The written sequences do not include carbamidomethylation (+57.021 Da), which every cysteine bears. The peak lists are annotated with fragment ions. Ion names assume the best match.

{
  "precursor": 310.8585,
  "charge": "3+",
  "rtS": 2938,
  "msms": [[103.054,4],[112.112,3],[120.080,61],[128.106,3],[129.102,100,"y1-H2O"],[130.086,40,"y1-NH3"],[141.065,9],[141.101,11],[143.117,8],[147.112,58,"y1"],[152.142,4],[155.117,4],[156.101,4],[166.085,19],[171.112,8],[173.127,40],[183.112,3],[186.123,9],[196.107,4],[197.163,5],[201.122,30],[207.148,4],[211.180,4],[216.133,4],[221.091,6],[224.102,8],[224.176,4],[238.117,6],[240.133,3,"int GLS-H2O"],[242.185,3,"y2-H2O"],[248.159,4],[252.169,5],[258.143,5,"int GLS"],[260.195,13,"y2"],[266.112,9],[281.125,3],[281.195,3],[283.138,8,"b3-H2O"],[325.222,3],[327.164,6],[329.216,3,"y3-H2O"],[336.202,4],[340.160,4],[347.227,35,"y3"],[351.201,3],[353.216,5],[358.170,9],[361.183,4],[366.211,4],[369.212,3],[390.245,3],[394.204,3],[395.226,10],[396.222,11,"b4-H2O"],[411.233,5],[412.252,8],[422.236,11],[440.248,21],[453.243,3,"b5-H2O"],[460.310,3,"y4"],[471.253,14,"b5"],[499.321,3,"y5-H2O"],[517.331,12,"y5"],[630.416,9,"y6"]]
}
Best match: DGKIGLSIK
Chance of being right: 0.99
Precursor mass error: -1.0 ppm
Backbone bonds with an ion: 6 of 8
Protein: Uncharacterized protein YabR (yabR, P37560)
Position in protein: 66-74
Organism: Bacillus subtilis
Neutral mass: 929.554 Da

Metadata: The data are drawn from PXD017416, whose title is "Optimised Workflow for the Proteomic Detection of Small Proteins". Sample: Bacillus subtilis subsp. subtilis str. 168. Recorded for this sample: strain: 168 trp+; material: cells (intracellular proteins); extract: Lys-C digest; method: Q Exactive, HCD. MS2 fragmentation method: HCD.